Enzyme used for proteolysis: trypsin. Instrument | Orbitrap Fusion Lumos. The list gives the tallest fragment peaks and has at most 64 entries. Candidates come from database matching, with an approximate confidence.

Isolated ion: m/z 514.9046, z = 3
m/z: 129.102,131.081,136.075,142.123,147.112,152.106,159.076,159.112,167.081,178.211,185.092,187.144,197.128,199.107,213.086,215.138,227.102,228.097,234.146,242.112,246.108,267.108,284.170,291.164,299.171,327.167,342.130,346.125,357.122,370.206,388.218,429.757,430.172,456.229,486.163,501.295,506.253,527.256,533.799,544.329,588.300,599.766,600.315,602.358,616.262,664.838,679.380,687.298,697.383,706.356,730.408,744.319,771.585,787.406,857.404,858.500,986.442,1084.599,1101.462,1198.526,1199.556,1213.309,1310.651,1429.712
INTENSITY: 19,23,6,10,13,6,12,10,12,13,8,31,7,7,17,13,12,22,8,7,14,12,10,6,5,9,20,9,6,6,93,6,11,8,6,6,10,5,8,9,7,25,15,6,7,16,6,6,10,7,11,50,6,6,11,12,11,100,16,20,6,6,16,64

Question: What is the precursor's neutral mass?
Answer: 1541.692 Da; that is (m/z − 1.00728) times 3.

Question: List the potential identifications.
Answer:
1. SASVPDELGAC[+57.0215]GHSR | very high

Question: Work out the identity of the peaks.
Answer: 744.319 y7+; 599.766 y11++; 131.081 a2+; 228.097 b3-H2O+; 1198.526 y11+; 342.130 int(PDE); 246.108 b3+; 159.076 b2+; 986.442 y9+; 857.404 y8+; 327.167 b4-H2O+; 456.229 y4+; 616.262 y5+; 687.298 y6+
Likely co-fragmented peptide: LTEDPEKQTLPGSK (3+), giving 147.112 y1+; 215.138 b2+; 234.146 y2+; 291.164 y3+; 388.218 y4+; 730.408 y7+; 858.500 y8+; 1084.599 y10+; 1429.712 y13+